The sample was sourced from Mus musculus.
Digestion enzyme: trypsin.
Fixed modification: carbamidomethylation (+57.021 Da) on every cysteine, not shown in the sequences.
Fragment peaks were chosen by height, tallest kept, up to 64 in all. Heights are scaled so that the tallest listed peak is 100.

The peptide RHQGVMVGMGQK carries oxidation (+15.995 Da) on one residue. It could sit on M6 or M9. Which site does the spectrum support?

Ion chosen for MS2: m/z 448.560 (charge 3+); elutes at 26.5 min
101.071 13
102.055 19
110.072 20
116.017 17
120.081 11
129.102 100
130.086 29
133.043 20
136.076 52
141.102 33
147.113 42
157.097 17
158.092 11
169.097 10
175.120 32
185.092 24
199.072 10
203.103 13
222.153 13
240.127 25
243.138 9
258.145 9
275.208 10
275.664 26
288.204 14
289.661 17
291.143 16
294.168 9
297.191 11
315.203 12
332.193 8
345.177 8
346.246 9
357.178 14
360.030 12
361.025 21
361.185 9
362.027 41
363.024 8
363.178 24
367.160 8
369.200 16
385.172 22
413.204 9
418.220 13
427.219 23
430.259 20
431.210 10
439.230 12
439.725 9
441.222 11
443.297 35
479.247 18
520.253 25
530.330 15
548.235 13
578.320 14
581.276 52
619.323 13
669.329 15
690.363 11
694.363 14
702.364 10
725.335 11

Site assignment: M6 (RHQGVM[Oxidation]VGMGQK). The ion evidence from b6++ at 363.178, y5 at 520.253 and y6 at 619.323 matches a modified M6 and not a modification on M9.

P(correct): 99%
Assigned peaks: y1 at 147.113 | y3 at 332.193 | y5 at 520.253 | y6 at 619.323 | b2 at 294.168 | b4 at 479.247 | b4++ at 240.127 | b5 at 578.320 | b5++ at 289.661 | b6++ at 363.178 | b8++ at 441.222 | y1-H2O at 129.102 | y1-NH3 at 130.086 | y2-NH3 at 258.145 | y7-CH4SO at 702.364 | b3-NH3++ at 203.103 | imm Q at 101.071 | imm H at 110.072